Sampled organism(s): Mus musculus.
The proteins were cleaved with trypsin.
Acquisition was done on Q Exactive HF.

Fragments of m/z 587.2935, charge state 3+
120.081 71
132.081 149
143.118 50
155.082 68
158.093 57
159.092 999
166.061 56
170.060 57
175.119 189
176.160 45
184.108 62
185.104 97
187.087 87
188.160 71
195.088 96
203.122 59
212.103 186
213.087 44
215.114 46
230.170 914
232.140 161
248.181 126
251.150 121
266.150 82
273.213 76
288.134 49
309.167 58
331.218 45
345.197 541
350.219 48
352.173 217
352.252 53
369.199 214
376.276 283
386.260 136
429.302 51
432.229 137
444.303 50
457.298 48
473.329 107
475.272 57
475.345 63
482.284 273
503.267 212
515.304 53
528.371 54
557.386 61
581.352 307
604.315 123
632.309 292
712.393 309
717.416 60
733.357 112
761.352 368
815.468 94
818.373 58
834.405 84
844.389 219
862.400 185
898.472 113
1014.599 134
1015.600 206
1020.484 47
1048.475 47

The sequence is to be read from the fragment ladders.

From precursor m/z 587.2935 and charge 3+, the neutral mass comes to 1758.859 Da.

y series, read from the C-terminus, starting from water plus a proton (19.018):
y1 175.119: +156.101 = R
y2 232.140: +57.021 = G
y3 369.199: +137.059 = H
y4 482.284: +113.085 = L/I
y5 581.352: +99.068 = V
y6 712.393: +131.041 = M
y7 898.472: +186.079 = W
From the end of the y ladder to the whole peptide (MH+): 861.39 = residues not identified by this step

b ladder from the N-terminus, baseline proton = 1.007:
b1 345.197: +344.190 = perhaps D, after taking off the terminal +229.16
b2 432.229: +87.032 = S
b3 503.267: +71.038 = A
b4 632.309: +129.042 = E
b5 761.352: +129.043 = E
b6 862.400: +101.048 = T
b7 1048.475: +186.075 = W

What the steps support is (344.190 Da)SAEETWMVLHGR; they leave the rest open. Mass does not tell L from I, so L stands for either.

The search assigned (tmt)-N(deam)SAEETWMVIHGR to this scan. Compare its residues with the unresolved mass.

(tmt)-N(deam) accounts for the 344.190 gap (calc. 344.190).
The whole peptide comes to 1758.856 Da, against 1758.859 measured.

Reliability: secure
Peak identities: y1-NH3 at 158.093 | Imm-W at 159.092 | y1 at 175.119 | y3++ at 185.104 | HG internal at 195.088 | y2-NH3 at 215.114 | tag ion at 230.170 | y2 at 232.140 | IH internal at 251.150 | TW internal at 288.134 | b1 at 345.197 | VIH internal at 350.219 | y3-NH3 at 352.173 | y3 at 369.199 | b2 at 432.229 | a3 at 475.272 | y4 at 482.284 | b3 at 503.267 | y5 at 581.352 | a4 at 604.315 | b4 at 632.309 | y6 at 712.393 | a5 at 733.357 | b5 at 761.352 | a6 at 834.405 | b6-H2O at 844.389 | b6 at 862.400 | y7 at 898.472 | a7 at 1020.484 | b7 at 1048.475